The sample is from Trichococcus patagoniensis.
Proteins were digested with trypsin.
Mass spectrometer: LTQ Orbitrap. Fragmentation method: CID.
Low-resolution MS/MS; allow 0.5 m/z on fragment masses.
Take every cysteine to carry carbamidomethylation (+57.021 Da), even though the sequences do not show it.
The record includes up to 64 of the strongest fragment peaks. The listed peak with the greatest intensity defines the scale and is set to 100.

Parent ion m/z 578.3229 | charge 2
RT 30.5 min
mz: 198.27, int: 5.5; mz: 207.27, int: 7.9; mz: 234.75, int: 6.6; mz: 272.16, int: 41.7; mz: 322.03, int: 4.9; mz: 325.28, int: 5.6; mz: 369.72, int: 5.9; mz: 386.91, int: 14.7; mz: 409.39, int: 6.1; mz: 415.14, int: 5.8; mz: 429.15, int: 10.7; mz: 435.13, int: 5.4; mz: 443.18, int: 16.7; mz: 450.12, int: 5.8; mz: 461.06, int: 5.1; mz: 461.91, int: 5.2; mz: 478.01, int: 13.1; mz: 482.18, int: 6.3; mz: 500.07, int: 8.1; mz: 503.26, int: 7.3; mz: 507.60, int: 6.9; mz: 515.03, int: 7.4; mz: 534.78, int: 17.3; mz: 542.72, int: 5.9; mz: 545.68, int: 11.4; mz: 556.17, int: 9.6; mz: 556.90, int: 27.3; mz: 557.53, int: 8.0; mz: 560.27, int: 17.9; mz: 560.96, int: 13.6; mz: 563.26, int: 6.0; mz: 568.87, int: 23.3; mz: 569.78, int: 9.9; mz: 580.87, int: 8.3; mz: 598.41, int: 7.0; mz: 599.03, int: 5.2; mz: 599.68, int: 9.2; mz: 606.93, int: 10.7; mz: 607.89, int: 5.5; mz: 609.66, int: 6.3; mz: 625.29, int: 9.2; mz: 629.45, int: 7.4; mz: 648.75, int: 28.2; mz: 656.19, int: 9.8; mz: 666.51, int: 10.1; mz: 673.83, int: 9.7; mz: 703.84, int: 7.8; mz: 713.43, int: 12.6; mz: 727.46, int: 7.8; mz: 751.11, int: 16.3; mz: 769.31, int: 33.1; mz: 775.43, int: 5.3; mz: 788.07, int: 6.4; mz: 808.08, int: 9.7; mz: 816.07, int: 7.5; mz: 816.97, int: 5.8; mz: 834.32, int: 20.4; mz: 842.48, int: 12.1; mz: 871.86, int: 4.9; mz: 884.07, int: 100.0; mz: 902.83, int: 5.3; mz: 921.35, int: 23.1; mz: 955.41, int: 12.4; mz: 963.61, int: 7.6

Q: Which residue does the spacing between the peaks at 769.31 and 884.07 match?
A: Here the gap is 114.76, a match for aspartate (D) with its residue mass of 115.03.

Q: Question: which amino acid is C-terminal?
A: Arginine [R].

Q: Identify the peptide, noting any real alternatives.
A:
* SIIEGVGLDPR, 99%

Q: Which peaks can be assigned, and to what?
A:
b9: 884.07
y2: 272.16
b8: 769.31
y10++: 534.78
b4: 443.18
y3: 386.91
y7: 713.43
y9: 955.41
y8: 842.48
y6 or b7: 656.19
y4 or b5: 500.07
a4: 415.14
b6: 599.03